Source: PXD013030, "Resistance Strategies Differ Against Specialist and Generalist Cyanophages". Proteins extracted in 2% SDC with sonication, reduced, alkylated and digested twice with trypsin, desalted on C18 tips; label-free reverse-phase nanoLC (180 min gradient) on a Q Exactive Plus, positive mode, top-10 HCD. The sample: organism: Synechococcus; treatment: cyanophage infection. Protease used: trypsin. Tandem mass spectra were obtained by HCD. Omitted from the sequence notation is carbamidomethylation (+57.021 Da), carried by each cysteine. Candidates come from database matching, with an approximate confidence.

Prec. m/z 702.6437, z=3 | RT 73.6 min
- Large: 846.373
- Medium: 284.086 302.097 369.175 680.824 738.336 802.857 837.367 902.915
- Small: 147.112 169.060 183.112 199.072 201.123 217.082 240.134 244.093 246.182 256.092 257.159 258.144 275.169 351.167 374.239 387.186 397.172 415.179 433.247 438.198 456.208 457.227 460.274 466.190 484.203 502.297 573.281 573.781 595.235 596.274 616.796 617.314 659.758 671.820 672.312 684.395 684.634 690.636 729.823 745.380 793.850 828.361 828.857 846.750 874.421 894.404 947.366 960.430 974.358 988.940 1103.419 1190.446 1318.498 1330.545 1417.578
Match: EGDLSEDQSRDEQDQVQK (very high, 99%)
Modifications: none | Precursor mass error: -2.5 ppm | Matched intensity: 82% | Cleavages seen: 15 of 17 | Precursor neutral mass: 2104.909 Da | Order not fixed by the main ion series: R10-D11, Q13-D14
Assigned peaks: 147.112 is y1+, 275.169 is y2+, 374.239 is y3+, 502.297 is y4+, 745.380 is y6+, 874.421 is y7+, 573.281 is y9++, 616.796 is y10++, 680.824 is y11++, 738.336 is y12++, 802.857 is y13++, 846.373 is y14++, 902.915 is y15++, 960.430 is y16++, 988.940 is y17++, 302.097 is b3+, 415.179 is b4+, 257.159 is y2-H2O+, 258.144 is y2-NH3+, 671.820 is y11-H2O++, 672.312 is y11-NH3++, 729.823 is y12-NH3++, 793.850 is y13-H2O++, 837.367 is y14-H2O++, 894.404 is y15-NH3++, 169.060 is b2-H2O+, 284.086 is b3-H2O+, 397.172 is b4-H2O+, 484.203 is b5-H2O+, 387.186 is a4+, 183.112 is internal LS-H2O, 199.072 is internal SE-H2O, 201.123 is internal LS, 217.082 is internal SE, 244.093 is internal DQ, 573.781 is y9++ M+1